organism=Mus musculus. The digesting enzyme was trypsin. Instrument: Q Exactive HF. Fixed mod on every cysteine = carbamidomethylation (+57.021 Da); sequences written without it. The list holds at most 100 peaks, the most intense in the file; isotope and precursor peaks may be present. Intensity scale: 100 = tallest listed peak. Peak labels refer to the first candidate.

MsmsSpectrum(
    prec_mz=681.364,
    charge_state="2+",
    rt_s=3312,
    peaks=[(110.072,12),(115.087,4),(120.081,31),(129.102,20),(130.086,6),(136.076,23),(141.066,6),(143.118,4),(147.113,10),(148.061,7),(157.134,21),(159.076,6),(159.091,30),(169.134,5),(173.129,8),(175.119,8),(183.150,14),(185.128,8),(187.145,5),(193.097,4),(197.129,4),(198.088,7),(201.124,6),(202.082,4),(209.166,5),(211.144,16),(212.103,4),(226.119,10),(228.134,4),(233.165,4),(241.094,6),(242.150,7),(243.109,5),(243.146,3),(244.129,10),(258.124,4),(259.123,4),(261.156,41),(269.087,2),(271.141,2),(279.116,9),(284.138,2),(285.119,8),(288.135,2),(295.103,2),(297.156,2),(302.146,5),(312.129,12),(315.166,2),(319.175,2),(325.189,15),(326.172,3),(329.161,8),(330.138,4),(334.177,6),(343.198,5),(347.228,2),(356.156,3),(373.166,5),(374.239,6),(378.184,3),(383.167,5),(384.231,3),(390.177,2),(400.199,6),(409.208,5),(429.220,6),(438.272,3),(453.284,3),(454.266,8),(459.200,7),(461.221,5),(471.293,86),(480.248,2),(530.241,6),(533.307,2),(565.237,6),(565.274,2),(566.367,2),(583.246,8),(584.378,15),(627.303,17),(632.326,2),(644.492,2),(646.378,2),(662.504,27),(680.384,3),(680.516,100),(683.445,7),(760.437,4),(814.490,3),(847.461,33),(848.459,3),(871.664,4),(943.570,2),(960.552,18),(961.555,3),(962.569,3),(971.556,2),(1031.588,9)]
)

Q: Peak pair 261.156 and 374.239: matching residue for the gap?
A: They sit 113.083 apart, and that matches leucine or isoleucine (L/I) (residue mass 113.084).

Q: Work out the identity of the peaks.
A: 147.113 -> y1, 261.156 -> y2, 374.239 -> y3, 471.293 -> y4, 584.378 -> y5, 683.445 -> y6, 814.490 -> y7, 159.076 -> b2, 330.138 -> b5, 129.102 -> y1-H2O, 130.086 -> y1-NH3, 243.146 -> y2-H2O, 244.129 -> y2-NH3, 453.284 -> y4-H2O, 454.266 -> y4-NH3, 141.066 -> b2-H2O, 198.088 -> b3-H2O, 312.129 -> b5-H2O, 383.167 -> b6-H2O, 530.241 -> b7-H2O, 302.146 -> a5, 202.082 -> internal SGG, 243.109 -> internal GGGA, 325.189 -> internal PLN, 378.184 -> internal FMV, 438.272 -> internal LPLN, 120.081 -> immonium F

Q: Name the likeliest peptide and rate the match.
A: ASGGGAFMVLPLNK
Confidence: almost certain

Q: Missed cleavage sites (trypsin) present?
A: There are none.